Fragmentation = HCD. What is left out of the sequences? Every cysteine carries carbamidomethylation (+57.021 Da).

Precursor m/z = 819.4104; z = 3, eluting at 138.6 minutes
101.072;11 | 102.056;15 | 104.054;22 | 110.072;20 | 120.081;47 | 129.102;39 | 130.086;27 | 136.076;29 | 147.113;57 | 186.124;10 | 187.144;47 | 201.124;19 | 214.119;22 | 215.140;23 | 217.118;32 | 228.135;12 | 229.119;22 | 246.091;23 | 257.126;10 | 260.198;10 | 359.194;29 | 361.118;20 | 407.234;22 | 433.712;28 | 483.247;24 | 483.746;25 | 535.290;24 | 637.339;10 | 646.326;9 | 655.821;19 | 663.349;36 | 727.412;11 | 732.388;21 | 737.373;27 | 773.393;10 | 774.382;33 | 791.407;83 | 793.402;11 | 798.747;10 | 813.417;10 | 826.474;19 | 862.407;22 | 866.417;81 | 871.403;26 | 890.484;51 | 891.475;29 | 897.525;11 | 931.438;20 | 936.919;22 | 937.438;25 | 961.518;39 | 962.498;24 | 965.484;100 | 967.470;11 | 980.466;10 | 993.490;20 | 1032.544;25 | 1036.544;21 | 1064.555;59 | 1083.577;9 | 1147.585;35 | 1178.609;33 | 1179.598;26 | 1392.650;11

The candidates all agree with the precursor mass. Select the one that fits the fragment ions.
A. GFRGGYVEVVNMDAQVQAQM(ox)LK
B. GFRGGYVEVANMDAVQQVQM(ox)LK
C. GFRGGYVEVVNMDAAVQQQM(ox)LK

C

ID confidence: almost certain, 99%
Peaks accounted for: y1 (147.11) | y2 (260.20) | y3 (407.23) | y4 (535.29) | y5 (663.35) | y6 (791.41) | y7 (890.48) | y8 (961.52) | y9 (1032.54) | y10 (1147.59) | y12 (1392.65) | b7 (737.37) | b8 (866.42) | b8++ (433.71) | b9 (965.48) | b9++ (483.25) | b10 (1064.56) | b11 (1178.61) | y1-H2O (129.10) | y1-NH3 (130.09) | y5-NH3 (646.33) | y6-CH4SO (727.41) | y6-NH3 (774.38) | y7-CH4SO (826.47) | y10-CH4SO (1083.58) | b5-H2O++ (229.12) | internal-VN-CO (186.12) | internal-VN (214.12) | internal-VQ (228.14) | internal-NM (246.09) | internal-QQ (257.13) | internal-NMD (361.12) | immonium Q (101.07) | immonium E (102.06) | immonium M (104.05) | immonium F (120.08) | immonium Y (136.08) | b9++ 13C (483.75)